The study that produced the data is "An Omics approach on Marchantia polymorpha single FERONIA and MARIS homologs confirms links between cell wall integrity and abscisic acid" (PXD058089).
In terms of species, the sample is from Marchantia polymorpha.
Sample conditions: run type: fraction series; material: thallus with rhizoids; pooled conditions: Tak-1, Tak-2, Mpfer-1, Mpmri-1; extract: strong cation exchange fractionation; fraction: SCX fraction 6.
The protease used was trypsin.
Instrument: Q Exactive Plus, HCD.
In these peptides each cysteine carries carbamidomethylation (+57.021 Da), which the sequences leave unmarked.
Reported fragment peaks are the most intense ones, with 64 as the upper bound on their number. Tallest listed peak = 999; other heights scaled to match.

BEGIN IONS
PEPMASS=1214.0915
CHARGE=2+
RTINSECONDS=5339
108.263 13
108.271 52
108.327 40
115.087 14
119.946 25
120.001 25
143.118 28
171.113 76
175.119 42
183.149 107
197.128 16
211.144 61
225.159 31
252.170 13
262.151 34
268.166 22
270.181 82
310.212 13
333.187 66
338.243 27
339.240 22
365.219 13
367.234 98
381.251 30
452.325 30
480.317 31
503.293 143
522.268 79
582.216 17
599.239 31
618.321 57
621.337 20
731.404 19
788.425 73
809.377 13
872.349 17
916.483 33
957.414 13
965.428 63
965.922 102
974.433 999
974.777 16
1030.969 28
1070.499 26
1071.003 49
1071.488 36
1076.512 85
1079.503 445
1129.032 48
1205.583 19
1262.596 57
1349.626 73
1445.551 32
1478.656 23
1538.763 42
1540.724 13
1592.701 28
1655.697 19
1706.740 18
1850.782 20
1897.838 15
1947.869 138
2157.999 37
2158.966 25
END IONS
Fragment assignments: 143.118 a_2, 171.113 b_2, 175.119 y_1, 183.149 int(PL-CO), 197.128 int(VP), 211.144 int(PL), 252.170 b_3-H2O, 262.151 y_2, 268.166 int(LPG), 270.181 b_3, 310.212 int(LVP), 333.187 y_3, 339.240 a_4, 365.219 int(PLPG), 367.234 b_4, 452.325 a_5, 480.317 b_5, 503.293 y_5, 599.239 int(PGSNNE), 618.321 y_6, 731.404 y_7, 788.425 y_8, 916.483 y_9, 965.428 y_18-H2O++, 965.922 y_18-NH3++, 974.433 y_18++, 1030.969 y_19++, 1070.499 y_20-H2O++, 1071.003 y_20-H2O++ isotope, 1076.512 y_10, 1079.503 y_20++, 1129.032 y_21++, 1205.583 precursor-NH3++, 1262.596 y_11, 1349.626 y_12, 1478.656 y_13, 1592.701 y_14, 1706.740 y_15, 1947.869 y_18, 2157.999 y_20
Leading candidate: GLVPLPGSNNESWCQGLDGLASR 99%
Formula: C103H163N31O35S
Theoretical neutral mass: 2426.1649 Da
Cleavages seen: 18 of 22
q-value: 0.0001
Order taken from the database: G1-L2, P6-S8, G19-L20